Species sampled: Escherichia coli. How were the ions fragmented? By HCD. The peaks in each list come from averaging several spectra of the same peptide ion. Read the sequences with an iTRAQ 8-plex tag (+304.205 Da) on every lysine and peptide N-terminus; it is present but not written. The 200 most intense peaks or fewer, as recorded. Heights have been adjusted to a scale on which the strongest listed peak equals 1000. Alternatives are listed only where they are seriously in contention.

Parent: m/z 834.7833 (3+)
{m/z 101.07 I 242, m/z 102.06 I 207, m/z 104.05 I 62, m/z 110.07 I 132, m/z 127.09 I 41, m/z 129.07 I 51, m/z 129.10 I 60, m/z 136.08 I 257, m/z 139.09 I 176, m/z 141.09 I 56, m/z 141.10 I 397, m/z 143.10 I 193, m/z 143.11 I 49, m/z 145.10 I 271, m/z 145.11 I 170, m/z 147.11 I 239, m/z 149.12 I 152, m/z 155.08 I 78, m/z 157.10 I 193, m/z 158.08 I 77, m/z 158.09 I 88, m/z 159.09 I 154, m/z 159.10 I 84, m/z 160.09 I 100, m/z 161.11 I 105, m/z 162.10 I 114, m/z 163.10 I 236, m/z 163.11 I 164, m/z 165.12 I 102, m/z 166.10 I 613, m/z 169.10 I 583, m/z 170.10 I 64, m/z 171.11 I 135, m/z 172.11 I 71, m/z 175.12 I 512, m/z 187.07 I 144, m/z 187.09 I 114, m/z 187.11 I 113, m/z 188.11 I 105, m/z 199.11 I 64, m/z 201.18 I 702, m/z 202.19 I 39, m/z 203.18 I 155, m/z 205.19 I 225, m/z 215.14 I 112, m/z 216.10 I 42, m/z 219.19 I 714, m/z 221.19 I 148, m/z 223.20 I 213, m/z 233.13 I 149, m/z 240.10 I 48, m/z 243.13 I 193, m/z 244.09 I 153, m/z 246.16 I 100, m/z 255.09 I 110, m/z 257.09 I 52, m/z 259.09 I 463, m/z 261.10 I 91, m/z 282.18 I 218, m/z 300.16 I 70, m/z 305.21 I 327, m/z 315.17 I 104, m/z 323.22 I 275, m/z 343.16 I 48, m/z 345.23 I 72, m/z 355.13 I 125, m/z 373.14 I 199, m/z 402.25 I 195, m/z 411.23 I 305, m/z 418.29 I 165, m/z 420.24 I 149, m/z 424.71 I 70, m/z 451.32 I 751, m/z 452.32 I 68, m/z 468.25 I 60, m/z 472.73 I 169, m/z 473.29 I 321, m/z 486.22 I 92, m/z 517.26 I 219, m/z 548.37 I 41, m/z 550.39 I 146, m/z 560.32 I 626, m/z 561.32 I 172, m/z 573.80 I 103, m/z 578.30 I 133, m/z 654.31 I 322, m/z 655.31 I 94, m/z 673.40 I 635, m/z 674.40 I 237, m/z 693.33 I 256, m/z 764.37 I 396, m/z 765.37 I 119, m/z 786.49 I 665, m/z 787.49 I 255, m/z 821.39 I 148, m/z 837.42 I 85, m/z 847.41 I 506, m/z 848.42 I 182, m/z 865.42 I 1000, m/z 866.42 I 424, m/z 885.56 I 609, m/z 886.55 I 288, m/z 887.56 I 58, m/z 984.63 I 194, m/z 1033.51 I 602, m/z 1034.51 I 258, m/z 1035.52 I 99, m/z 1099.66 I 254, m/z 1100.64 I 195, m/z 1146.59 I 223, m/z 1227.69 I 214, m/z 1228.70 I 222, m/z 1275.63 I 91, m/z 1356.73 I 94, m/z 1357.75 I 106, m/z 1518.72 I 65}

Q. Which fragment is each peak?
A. 175.12 -> y1 +R, 246.16 -> y2 +A, 345.23 -> y3 +V, 402.25 -> y4 +G, 473.29 -> y5 +A, 560.32 -> y6 +S, 673.40 -> y7 +I, 786.49 -> y8 +L, 885.56 -> y9 +V, 984.63 -> y10 +V, 1099.66 -> y11 +D, 1227.69 -> y13 +GA, 1356.73 -> y14 +E, 578.30 -> b3 +SGE, 693.33 -> b4 +D, 764.37 -> b5 +A, 865.42 -> b6 +T, 1033.51 -> b8 +PA, 1146.59 -> b9 +L, 1275.63 -> b10 +E, 1518.72 -> b13 +GAD, 158.09 -> y1-NH3, 847.41 -> b6-H2O, 837.42 -> a6, 216.10 -> internal-SAG, 244.09 -> internal-GAD, 282.18 -> internal-PAL, 300.16 -> internal-LEG, 315.17 -> internal-SAGV, 343.16 -> internal-GADV, 373.14 -> internal-GEDA, 411.23 -> internal-PALE, 468.25 -> internal-PALEG, 102.06 -> Imm-E, 305.21 -> intact tag, 561.32 -> y6 M+1, 674.40 -> y7 M+1, 765.37 -> b5 M+1, 787.49 -> y8 M+1, 848.42 -> b6-H2O M+1, 866.42 -> b6 M+1, 886.55 -> y9 M+1, 887.56 -> y9 M+2, 1034.51 -> b8 M+1, 1035.52 -> b8 M+2, 1228.70 -> y13 M+1, 1357.75 -> y14 M+1

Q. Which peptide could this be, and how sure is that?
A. SGEDATPALEGADVVLISAGVAR
Chance of being right: 0.99
Not ruled out: n/a

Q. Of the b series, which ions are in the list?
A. b3, b4, b5, b6, b8, b9, b10 and b13.

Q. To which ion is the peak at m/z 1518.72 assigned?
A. The peak at m/z 1518.72 is b13: the first 13 residues (SGEDATPALEGAD), charge 1+.

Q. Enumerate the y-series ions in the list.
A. y1, y2, y3, y4, y5, y6, y7, y8, y9, y10, y11, y13 and y14.